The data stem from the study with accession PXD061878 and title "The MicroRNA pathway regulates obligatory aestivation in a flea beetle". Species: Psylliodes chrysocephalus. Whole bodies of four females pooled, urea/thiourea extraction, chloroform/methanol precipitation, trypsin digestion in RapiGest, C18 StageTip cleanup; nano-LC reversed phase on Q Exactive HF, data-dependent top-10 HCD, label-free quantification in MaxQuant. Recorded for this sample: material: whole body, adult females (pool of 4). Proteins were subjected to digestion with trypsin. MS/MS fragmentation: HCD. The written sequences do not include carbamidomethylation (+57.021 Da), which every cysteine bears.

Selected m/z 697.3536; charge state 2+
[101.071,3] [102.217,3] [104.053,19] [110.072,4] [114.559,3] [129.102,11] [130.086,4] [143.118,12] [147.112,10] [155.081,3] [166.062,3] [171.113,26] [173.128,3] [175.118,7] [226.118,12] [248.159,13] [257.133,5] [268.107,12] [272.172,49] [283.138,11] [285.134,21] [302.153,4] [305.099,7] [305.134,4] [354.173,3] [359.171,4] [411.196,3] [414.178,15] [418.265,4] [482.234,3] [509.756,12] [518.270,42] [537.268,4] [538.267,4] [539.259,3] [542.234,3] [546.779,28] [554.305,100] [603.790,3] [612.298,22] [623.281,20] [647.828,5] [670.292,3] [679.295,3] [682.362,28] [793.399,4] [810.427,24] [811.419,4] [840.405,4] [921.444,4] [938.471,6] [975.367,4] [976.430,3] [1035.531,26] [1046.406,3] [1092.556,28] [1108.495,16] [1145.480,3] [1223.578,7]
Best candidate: VAMGPQQQPGQPR (99%)
Elemental formula: C58H96N20O18S; Intensity explained: 74%; Bond coverage: 10 of 12; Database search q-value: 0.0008; Neutral mass: 1392.693 Da; Stretches of unproven order: P9-Q11
Marked peaks: immonium Q at 101.07; immonium M at 104.05; a2 at 143.12; internal GP at 155.08; b2 at 171.11; y1 at 175.12; internal PQ at 226.12; y2 at 272.17; internal GPQ at 283.14; b3 at 302.15; b4 at 359.17; internal GPQQ at 411.20; internal MGPQ at 414.18; internal PQQQ at 482.23; y9-NH3++ at 509.76; y9++ at 518.27; y10-NH3++ at 538.27; y10++ at 546.78; y5 at 554.31; y11-NH3++ at 603.79; y11++ at 612.30; y12++ at 647.83; y6 at 682.36; y7-NH3 at 793.40; y7 at 810.43; b8 at 840.41; y8-NH3 at 921.44; y8 at 938.47; y9 at 1035.53; y10 at 1092.56; y11 at 1223.58